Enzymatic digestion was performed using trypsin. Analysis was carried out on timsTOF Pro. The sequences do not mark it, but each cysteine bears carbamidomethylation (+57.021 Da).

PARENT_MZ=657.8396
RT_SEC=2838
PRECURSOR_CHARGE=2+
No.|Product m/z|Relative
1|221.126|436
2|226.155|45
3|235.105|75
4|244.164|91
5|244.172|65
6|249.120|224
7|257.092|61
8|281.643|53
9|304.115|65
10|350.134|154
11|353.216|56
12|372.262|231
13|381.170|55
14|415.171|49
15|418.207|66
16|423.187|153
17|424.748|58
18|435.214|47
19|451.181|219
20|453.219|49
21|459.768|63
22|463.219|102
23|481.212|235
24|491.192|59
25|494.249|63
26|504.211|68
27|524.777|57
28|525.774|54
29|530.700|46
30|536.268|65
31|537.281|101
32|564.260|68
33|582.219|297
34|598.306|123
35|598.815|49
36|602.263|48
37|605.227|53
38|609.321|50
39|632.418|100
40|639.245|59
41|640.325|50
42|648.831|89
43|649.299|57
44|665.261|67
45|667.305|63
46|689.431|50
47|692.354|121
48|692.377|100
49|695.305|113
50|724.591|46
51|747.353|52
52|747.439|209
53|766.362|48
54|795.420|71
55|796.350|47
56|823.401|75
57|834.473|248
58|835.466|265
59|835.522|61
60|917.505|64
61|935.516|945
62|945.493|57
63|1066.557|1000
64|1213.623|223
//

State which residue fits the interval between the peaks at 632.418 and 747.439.
The spacing comes out at 115.021. That corresponds to aspartate (D), residue mass 115.027.

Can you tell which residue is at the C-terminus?
Lysine (K).

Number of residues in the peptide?
11 residues.

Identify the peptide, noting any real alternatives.
TFMTSDFIKPK
Certainty: near certain

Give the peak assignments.
| m/z | ion |
|---|---|
| 221.126 | a2 |
| 226.155 | y2-H2O |
| 244.164 | y2 |
| 249.120 | b2 |
| 304.115 | internal TSD |
| 350.134 | internal SDF |
| 372.262 | y3 |
| 451.181 | internal TSDF |
| 453.219 | a4 |
| 463.219 | internal SDFI |
| 481.212 | b4 |
| 524.777 | y9-H2O++ |
| 536.268 | b9++ |
| 598.306 | y10-H2O++ |
| 598.815 | y10-NH3++ |
| 632.418 | y5 |
| 648.831 | precursor-H2O++ |
| 665.261 | b6-H2O |
| 747.439 | y6 |
| 834.473 | y7 |
| 917.505 | y8-H2O |
| 935.516 | y8 |
| 1066.557 | y9 |
| 1213.623 | y10 |

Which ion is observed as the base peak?
The ion at m/z 1066.557 is y9, corresponding to the last 9 residues (MTSDFIKPK), charge 1+.

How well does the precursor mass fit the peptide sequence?
-3.3 ppm, based on a calculated m/z of 657.8418.